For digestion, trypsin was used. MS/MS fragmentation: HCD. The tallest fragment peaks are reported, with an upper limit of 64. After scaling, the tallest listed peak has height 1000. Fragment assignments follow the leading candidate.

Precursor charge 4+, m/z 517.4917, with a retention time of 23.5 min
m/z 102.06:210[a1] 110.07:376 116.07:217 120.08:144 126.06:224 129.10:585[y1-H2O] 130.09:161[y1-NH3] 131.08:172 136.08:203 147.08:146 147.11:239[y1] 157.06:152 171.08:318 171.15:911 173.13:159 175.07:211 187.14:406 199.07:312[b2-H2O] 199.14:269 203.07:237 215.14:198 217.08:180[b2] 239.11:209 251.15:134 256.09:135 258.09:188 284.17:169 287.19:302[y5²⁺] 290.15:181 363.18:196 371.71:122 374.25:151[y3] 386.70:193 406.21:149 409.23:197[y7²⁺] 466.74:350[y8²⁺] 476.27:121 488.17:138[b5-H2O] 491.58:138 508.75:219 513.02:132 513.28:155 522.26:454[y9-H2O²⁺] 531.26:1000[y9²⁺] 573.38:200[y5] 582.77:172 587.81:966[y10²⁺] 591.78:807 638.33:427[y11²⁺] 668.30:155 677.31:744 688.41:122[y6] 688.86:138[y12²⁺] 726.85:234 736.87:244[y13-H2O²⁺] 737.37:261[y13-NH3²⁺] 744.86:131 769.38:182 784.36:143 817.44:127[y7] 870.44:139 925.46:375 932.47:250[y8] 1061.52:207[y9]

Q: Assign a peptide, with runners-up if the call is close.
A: ESSDSANTTIEDEDAKARK [99%]